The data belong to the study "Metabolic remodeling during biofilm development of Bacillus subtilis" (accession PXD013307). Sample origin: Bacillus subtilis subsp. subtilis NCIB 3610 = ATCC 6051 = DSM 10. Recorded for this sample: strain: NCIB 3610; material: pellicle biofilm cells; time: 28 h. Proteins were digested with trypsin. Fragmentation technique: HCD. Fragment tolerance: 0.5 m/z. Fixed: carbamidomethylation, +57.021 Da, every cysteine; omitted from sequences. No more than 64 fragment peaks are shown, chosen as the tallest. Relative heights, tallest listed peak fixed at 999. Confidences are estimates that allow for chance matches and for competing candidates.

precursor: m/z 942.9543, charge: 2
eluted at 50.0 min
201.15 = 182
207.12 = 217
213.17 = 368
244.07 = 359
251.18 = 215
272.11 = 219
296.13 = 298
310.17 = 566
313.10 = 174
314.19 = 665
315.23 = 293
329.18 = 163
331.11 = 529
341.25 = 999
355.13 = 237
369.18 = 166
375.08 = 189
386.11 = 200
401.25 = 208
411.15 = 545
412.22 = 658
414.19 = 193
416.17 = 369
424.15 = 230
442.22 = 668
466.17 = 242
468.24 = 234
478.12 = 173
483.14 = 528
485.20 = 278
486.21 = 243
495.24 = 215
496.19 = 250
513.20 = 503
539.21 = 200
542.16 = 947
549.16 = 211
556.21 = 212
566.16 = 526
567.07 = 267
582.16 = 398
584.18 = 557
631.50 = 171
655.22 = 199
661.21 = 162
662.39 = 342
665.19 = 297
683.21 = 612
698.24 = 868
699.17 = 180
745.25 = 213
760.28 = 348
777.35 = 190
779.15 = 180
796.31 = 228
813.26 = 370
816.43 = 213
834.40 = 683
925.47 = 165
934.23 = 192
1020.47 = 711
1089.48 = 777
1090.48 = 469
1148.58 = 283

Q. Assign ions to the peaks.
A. 310.17 y2 +YK, 411.15 y3 +T, 542.16 y4 +M, 698.24 y6 +GV, 813.26 y7 +D, 1089.48 y9 +FE, 314.19 b3 +TPD, 442.22 b4 +Q, 513.20 b5 +A, 584.18 b6 +A, 683.21 b7 +V, 796.31 b8 +I, 296.13 b3-H2O, 424.15 b4-H2O, 495.24 b5-H2O, 496.19 b5-NH3, 566.16 b6-H2O, 665.19 b7-H2O, 414.19 a4, 485.20 a5, 556.21 a6, 655.22 a7, 925.47 b9-H2O or y8-NH3, 934.23 p-H2O^2, 699.17 y6 isotope, 1090.48 y9 isotope

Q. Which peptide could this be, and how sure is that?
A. TPDQAAVIFEDGVMTYK [99%]